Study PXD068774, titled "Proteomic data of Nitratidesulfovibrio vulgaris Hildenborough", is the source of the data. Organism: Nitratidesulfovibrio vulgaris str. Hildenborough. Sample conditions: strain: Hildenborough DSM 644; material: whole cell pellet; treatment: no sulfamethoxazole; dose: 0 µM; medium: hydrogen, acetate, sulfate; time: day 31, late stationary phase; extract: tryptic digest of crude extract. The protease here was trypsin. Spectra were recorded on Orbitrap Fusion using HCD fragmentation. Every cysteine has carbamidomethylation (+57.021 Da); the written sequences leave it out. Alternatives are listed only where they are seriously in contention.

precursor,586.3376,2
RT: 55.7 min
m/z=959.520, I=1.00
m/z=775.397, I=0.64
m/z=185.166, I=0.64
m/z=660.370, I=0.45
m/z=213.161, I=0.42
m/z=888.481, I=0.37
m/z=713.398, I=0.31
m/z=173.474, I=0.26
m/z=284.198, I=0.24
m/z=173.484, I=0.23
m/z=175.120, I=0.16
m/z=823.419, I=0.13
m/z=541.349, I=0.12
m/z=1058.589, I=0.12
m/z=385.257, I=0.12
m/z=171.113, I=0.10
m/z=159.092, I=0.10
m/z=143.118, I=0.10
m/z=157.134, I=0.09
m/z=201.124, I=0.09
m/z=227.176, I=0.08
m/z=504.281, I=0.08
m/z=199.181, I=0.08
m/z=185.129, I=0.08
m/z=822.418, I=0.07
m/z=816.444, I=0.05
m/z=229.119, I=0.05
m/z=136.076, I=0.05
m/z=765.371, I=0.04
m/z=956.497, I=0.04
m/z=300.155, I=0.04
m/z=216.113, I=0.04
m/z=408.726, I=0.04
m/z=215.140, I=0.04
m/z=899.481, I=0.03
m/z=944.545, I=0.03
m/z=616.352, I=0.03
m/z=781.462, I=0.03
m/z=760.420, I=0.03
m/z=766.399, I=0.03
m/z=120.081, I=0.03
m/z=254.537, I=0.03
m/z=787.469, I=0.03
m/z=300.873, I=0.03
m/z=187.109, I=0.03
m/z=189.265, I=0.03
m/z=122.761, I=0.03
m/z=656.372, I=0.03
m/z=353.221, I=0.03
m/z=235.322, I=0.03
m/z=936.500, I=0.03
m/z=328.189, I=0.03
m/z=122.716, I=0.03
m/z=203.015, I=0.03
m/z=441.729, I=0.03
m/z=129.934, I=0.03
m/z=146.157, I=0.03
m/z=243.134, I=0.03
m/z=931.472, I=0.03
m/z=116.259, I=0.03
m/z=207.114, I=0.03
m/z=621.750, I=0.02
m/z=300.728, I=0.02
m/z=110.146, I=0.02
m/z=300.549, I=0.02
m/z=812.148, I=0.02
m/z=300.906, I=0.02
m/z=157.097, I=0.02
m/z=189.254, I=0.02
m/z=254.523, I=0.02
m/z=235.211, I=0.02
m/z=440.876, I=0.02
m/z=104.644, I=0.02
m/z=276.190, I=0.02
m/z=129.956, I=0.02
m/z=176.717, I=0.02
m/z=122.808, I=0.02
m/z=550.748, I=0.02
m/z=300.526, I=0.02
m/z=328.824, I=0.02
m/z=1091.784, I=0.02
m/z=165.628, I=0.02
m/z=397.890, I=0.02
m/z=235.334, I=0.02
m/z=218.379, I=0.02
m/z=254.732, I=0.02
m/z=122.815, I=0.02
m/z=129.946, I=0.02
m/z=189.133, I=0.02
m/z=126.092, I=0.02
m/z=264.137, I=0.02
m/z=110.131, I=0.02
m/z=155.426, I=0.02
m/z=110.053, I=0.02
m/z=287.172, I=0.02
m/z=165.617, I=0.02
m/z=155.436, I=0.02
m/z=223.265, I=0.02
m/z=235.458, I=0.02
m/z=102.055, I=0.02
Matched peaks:
mz,ion
175.12,y1
504.28,y4
660.37,y6
775.40,y7
888.48,y8
959.52,y9
1058.59,y10
213.16,b2
284.20,b3
185.17,a2
143.12,internal-VA-CO
157.10,internal-GV
157.13,internal-AI-CO
171.11,internal-VA
185.13,internal-AI
187.11,internal-VS
201.12,internal-SI
215.14,internal-IE-CO
229.12,internal-ID
243.13,internal-IE
300.16,internal-AID
102.06,imm(E)
Putative peptide: IVAIDGVSIER 0.99
Chemical formula: C51H90N14O17; Bonds covered: 7 of 10; Species: Nitratidesulfovibrio vulgaris
Looks chimeric with: DTGWGDGVPLR, charge 2, m/z 586.79; its peaks: y3 385.26, y5 541.35, y6 656.37, y7 713.40, y8 899.48, y9 956.50